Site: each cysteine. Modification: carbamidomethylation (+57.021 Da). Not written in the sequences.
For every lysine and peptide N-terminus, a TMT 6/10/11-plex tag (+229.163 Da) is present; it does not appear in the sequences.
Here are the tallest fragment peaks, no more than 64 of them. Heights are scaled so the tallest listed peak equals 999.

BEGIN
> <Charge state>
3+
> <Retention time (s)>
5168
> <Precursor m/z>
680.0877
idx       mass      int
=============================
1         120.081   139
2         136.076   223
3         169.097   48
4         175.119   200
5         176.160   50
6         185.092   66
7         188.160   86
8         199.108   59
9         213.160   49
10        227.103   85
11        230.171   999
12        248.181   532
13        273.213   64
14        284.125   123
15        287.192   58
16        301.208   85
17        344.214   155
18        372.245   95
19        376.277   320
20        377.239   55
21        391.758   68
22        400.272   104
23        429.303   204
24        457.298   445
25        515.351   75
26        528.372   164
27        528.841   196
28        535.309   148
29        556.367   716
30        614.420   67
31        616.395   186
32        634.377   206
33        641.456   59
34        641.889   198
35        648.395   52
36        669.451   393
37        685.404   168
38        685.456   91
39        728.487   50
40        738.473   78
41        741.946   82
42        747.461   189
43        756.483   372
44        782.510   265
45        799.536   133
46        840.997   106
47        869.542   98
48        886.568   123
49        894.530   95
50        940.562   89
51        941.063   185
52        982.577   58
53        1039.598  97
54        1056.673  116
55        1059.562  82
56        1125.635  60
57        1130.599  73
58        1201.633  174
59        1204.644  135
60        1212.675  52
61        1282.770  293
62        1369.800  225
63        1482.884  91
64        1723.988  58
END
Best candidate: GGLVISPEGLSPAVRK
Match confidence: confident
Modified residues: only the fixed ones | Molecular formula: C86[13C]8H162N22[15N]2O25 | Precursor mass error: +3.0 ppm | Backbone bonds with an ion: 11 of 15 | Order not fixed by the main ion series: P7-E8, P12-R15
Labelled peaks: 230.171 (cleaved tag); 556.367 (b4+); 457.298 (b3+); 669.451 (b5+); 756.483 (b6+); 376.277 (y1+); 1282.770 (y10+); 782.510 (y5-NH3+); 1369.800 (y11+); 429.303 (a3+); 641.889 (y10++); 528.841 (y8++); 685.404 (y11++); 528.372 (a4+); 344.214 (b2+); 799.536 (y5+); 886.568 (y6+); 284.125 (PEG internal); 1056.673 (y8+); 400.272 (y5++); 869.542 (y6-NH3+); 1039.598 (b9+); 1482.884 (y12+); 685.456 (y4-NH3+); 227.103 (PE internal); 741.946 (y12++); 738.473 (b6-H2O+); 515.351 (y2-NH3+); 391.758 (y5-NH3++); 614.420 (y3-NH3+); 185.092 (SP internal); 641.456 (a5+); 199.108 (PE-CO internal); 982.577 (b8+); 287.192 (b1+); 728.487 (a6+); 213.160 (LV internal); 169.097 (PA internal)

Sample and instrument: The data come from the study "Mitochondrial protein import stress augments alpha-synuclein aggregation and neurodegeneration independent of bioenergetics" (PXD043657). This sample is of Mus musculus origin. For digestion, trypsin was used. The instrument used was Orbitrap Fusion Lumos.